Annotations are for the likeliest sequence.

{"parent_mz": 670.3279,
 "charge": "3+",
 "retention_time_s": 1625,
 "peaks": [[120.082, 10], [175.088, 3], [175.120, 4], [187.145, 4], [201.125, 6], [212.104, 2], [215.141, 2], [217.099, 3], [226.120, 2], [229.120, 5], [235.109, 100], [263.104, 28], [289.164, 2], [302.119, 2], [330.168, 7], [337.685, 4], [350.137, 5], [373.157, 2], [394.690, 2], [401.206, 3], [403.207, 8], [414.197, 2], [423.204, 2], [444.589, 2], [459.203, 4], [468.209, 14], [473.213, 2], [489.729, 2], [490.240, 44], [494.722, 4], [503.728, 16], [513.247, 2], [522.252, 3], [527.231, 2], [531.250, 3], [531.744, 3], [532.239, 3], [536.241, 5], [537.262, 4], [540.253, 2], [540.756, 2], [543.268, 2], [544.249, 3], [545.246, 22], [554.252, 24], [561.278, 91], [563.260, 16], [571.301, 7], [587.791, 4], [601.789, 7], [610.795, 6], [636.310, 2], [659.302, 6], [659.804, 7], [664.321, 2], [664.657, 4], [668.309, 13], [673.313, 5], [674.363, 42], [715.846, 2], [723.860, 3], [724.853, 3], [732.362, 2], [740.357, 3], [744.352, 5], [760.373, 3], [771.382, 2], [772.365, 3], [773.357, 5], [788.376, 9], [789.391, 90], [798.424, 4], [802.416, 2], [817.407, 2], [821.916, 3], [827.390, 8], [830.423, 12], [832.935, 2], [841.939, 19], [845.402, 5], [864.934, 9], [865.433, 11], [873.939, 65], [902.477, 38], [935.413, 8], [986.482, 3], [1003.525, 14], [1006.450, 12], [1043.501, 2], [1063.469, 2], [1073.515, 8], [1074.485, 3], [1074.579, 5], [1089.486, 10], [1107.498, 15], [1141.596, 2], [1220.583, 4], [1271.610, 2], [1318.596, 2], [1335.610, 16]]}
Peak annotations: y1+ = 175.12, y2+ = 289.16, y3+ = 403.21, y4+ = 490.24, y5+ = 561.28, y6+ = 674.36, y6++ = 337.69, y7+ = 789.39, y8+ = 902.48, y9+ = 1003.53, y13++ = 723.86, y15++ = 830.42, y16++ = 873.94, b2+ = 263.10, b3+ = 350.14, b5+ = 563.26, b7+ = 788.38, b7++ = 394.69, b8+ = 935.41, b8++ = 468.21, b9+ = 1006.45, b9++ = 503.73, b10+ = 1107.50, b10++ = 554.25, b11+ = 1220.58, b11++ = 610.80, b12+ = 1335.61, b12++ = 668.31, b13++ = 724.85, b14++ = 760.37, y4-NH3+ = 473.21, y5-H2O+ = 543.27, y5-NH3+ = 544.25, y7-H2O+ = 771.38, y7-NH3+ = 772.37, y15-CH4SO++ = 798.42, y15-NH3++ = 821.92, y16-CH4SO++ = 841.94, y16-H2O++ = 864.93, y16-NH3++ = 865.43, b5-H2O+ = 545.25, b8-H2O++ = 459.20, b9-H2O++ = 494.72, b10-CH4SO+ = 1043.50, b10-H2O+ = 1089.49, b11-H2O++ = 601.79, b12-CH4SO+ = 1271.61, b12-H2O++ = 659.30, b13-H2O++ = 715.85, a2+ = 235.11, p-H2O+++ = 664.32, p-NH3+++ = 664.66, TL-CO internal = 187.15, LD-CO internal = 201.13, TL internal = 215.14, PQ internal = 226.12, LD internal = 229.12, TLD internal = 330.17, PQM(ox) internal = 373.16, ATLD internal = 401.21, F immonium = 120.08, b12-H2O++ 13C = 659.80
Proposed sequence: DFSGRPQM(ox)ATLDIASNNR
Match confidence: confident
Chemical formula: C82H133N27O30S
Error: +9.3 ppm
Explained intensity: 87%
Bond coverage: 14 of 17
Observed mass: 2007.962 Da
Residues whose order the peaks leave open: D1-F2, G4-R5, P6-Q7

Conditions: The sample was prepared from Homo sapiens. Conditions of this sample: clinical group: histologically normal; time: adult; material: adrenal gland; extract: SDS-PAGE gel protein fractionation; method: gel fractionation, LTQ Orbitrap Velos; fraction: 06. Cleavage enzyme: trypsin. Ion dissociation was performed by HCD.